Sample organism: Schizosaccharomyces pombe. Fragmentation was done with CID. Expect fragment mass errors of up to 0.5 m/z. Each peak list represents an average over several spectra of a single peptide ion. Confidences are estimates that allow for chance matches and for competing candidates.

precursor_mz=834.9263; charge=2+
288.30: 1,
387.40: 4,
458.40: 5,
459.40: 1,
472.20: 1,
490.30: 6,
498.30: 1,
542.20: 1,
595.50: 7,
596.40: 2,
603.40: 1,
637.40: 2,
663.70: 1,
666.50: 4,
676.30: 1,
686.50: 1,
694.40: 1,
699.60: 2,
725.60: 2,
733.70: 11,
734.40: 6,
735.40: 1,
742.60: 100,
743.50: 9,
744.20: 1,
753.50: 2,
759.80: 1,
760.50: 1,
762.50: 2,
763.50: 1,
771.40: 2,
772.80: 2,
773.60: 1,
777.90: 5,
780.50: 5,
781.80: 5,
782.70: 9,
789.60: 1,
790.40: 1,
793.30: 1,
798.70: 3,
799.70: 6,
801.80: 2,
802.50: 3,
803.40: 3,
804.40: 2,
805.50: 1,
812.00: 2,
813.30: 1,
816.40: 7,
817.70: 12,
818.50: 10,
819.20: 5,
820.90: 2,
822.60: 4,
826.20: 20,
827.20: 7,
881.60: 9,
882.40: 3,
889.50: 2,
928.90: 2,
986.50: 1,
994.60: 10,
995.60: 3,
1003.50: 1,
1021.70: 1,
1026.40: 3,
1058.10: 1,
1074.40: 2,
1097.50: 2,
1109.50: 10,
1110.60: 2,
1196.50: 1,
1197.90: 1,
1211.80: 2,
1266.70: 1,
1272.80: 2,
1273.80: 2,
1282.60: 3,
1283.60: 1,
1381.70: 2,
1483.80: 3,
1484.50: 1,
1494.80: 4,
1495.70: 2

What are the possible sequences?
1. NAPNYDLTNAHAVLR | 99%

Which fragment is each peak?
387.40 is y3+ | 458.40 is y4+ | 595.50 is y5+ | 666.50 is y6+ | 780.50 is y7+ | 881.60 is y8+ | 994.60 is y9+ | 1109.50 is y10+ | 1483.80 is y13+ | 742.60 is y13++ | 777.90 is y14++ | 889.50 is b8+ | 1282.60 is b12+ | 1381.70 is b13+ | 1494.80 is b14+ | 762.50 is y7-H2O+ | 733.70 is y13-H2O++ | 771.40 is b7-NH3+ | 826.20 is precursor-H2O++ | 459.40 is y4+ M+1 | 596.40 is y5+ M+1 | 882.40 is y8+ M+1 | 995.60 is y9+ M+1 | 1110.60 is y10+ M+1 | 1283.60 is b12+ M+1 | 1495.70 is b14+ M+1

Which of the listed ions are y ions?
y3, y4, y5, y6, y7, y8, y9, y10, y13 and y14.

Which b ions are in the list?
b8, b12, b13 and b14.